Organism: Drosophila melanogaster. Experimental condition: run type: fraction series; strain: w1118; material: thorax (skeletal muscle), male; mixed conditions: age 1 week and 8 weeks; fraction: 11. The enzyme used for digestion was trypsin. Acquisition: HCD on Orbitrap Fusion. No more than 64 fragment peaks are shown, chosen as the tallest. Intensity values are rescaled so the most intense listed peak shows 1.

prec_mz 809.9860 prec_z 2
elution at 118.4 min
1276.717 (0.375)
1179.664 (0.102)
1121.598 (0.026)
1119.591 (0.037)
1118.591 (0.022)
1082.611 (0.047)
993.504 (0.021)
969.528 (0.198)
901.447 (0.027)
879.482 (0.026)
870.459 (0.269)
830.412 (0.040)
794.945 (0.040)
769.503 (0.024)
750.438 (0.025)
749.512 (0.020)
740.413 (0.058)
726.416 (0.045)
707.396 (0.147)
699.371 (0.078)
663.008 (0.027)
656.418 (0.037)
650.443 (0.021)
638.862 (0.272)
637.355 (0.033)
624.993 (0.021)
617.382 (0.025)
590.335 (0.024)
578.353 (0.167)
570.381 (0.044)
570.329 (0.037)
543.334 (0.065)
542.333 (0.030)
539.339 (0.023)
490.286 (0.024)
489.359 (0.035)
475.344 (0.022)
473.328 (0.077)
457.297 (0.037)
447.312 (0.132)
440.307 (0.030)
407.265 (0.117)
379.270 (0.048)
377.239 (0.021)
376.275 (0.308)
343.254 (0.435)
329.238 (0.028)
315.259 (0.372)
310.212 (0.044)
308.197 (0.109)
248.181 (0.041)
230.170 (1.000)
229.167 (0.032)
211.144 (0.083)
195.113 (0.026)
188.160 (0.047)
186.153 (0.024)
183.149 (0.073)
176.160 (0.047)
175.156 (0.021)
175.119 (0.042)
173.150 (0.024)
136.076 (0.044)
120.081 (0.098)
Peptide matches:
- [+229.1629]-IPPIVYEMAK[+229.1629]: confident
Calculated mass: 1617.9570 Da
Error: +0.3 ppm
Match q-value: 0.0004
Organism: Drosophila melanogaster
Observed mass: 1617.957 Da
Ions assigned:
376.275  y(1)
447.312  y(2)
578.353  y(3)
707.396  y(4)
870.459  y(5)
969.528  y(6)
1082.611  y(7)
1179.664  y(8)
590.335  y(8)++
1276.717  y(9)
638.862  y(9)++
343.254  b(1)
440.307  b(2)
650.443  b(4)
749.512  b(5)
315.259  a(1)
183.149  PI-CO internal
195.113  PP internal
211.144  PI internal
308.197  PPI internal
310.212  PIV internal
407.265  PPIV internal
570.329  PPIVY internal
699.371  PPIVYE internal
136.076  immonium Y
230.170  cleaved tag